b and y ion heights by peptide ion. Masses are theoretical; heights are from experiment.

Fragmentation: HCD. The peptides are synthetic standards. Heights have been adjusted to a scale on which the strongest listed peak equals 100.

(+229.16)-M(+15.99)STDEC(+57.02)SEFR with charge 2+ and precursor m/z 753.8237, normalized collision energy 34
175.119	64	y_1
322.187	100	y_2
377.206	6	b_1
451.230	9	y_3
464.238	3	b_2
538.262	12	y_4
565.285	3	b_3
680.312	9	b_4
698.293	32	y_5
809.355	13	b_5
827.335	90	y_6
942.362	25	y_7
969.385	3	b_6
1043.410	41	y_8
1130.442	48	y_9
1185.460	9	b_8
1332.529	2	b_9

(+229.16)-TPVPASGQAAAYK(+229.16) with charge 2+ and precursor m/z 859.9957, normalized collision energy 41
331.218	100	b_1
376.276	48	y_1
428.271	6	b_2
527.339	39	b_3
539.339	35	y_2
596.830	3	y_10 2+
610.376	29	y_3
681.413	21	y_4
695.429	4	b_5
752.450	15	y_5
782.461	2	b_6
839.482	2	b_7
880.509	3	y_6
937.530	6	y_7
967.541	3	b_8
1024.562	8	y_8
1038.578	3	b_9
1095.600	3	y_9
1109.615	2	b_10
1180.652	1	b_11
1192.652	18	y_10
1388.774	2	y_12

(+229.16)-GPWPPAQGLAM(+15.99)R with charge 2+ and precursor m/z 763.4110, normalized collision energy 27
175.119	22	y_1
287.192	50	b_1
384.244	4	b_2
393.191	3	y_3
478.753	21	y_9 2+
563.297	4	y_5
570.324	100	b_3
620.319	4	y_11 2+
667.377	8	b_4
691.356	10	y_6
764.429	99	b_5
835.466	8	b_6
859.445	8	y_8
956.498	48	y_9
963.525	9	b_7
1020.546	5	b_8
1133.630	8	b_9
1204.668	7	b_10
1239.630	12	y_11
1351.703	4	b_11

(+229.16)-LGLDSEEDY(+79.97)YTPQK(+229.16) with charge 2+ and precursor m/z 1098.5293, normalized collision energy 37
343.254	23	b_1
376.276	45	y_1
400.276	22	b_2
504.334	7	y_2
513.360	13	b_3
601.387	100	y_3
628.387	58	b_4
702.435	18	y_4
715.419	7	b_5
844.461	11	b_6
865.498	5	y_5
973.504	7	b_7
1088.531	24	b_8
1108.528	5	y_6
1223.555	2	y_7
1331.561	6	b_9
1494.624	3	b_10
1568.672	3	y_10
1595.672	2	b_11

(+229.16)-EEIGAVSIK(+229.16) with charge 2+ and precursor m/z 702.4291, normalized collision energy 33
359.213	53	b_1
376.276	83	y_1
488.255	100	b_2
489.360	24	y_2
576.392	66	y_3
601.339	42	b_3
658.361	28	b_4
675.460	28	y_4
729.398	53	b_5
746.497	16	y_5
803.519	53	y_6
828.466	36	b_6
915.498	22	b_7
916.603	21	y_7
1028.583	7	b_8
1045.646	14	y_8

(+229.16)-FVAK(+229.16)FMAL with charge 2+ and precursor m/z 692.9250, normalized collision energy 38
132.102	3	y_1
203.139	5	y_2
377.239	81	b_1
452.805	55	b_4 2+
476.307	51	b_2
526.339	92	b_5 2+
547.344	34	b_3
591.859	100	b_6 2+
627.378	60	b_7 2+
838.506	18	y_5
904.602	3	b_4
909.543	29	y_6
1008.611	27	y_7
1051.670	3	b_5

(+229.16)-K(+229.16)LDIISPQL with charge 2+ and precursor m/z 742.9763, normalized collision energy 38
260.160	24	y_2
357.213	100	y_3
444.245	19	y_4
464.815	89	b_4 2+
521.357	78	b_5 2+
564.873	84	b_6 2+
587.428	19	b_1
613.400	11	b_7 2+
677.429	16	b_8 2+
700.512	5	b_2
815.539	59	b_3
928.623	32	b_4
1041.707	30	b_5
1128.739	24	b_6

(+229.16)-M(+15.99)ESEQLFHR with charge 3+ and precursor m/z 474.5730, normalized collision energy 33
156.593	8	y_2 2+
175.119	81	y_1
230.127	12	y_3 2+
286.669	5	y_4 2+
312.178	40	y_2
350.698	1	y_5 2+
377.206	24	b_1
459.246	100	y_3
506.248	35	b_2
572.330	54	y_4
593.280	25	b_3
700.389	20	y_5
722.323	23	b_4
829.432	3	y_6
850.381	12	b_5
963.465	3	b_6